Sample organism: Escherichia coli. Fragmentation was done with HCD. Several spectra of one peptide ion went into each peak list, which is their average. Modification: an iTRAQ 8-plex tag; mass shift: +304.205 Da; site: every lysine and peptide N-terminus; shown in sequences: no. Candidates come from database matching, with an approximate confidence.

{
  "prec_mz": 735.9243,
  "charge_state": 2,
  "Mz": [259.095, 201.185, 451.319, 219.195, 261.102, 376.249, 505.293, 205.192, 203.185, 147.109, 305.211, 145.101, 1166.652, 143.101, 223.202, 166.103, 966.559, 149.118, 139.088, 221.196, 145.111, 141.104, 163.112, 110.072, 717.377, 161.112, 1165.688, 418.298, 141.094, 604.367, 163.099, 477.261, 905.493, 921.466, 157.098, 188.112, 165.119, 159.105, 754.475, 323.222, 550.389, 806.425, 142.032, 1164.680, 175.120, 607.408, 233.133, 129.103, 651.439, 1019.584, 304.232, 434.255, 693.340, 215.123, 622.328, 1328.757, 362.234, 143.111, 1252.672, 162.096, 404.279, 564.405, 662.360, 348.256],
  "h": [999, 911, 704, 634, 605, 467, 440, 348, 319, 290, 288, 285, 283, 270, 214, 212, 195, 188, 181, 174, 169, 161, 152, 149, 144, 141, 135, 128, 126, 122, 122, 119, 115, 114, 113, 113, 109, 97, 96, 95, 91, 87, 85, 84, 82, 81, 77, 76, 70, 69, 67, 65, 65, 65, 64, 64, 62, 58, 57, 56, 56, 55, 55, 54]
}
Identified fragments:
m/z 451.319: y1
m/z 550.389: y2
m/z 607.408: y3
m/z 754.475: y4
m/z 966.559: y6
m/z 376.249: b1
m/z 505.293: b2
m/z 717.377: b4
m/z 921.466: b6
m/z 348.256: a1
m/z 305.211: tag ion
Candidate: AEPDFGVK
Confidence in the match: near certain, 99%
Lower-ranked matches: -
PTMs: only the fixed ones; Formula: C53[13C]14H107N15[15N]2O19; Calculated monoisotopic mass: 1469.8340 Da; Intensity explained: 22%; Backbone bonds with an ion: 6 of 7; From protein: Thiosulfate sulfurtransferase YnjE (ynjE, P78067); Location: 278-285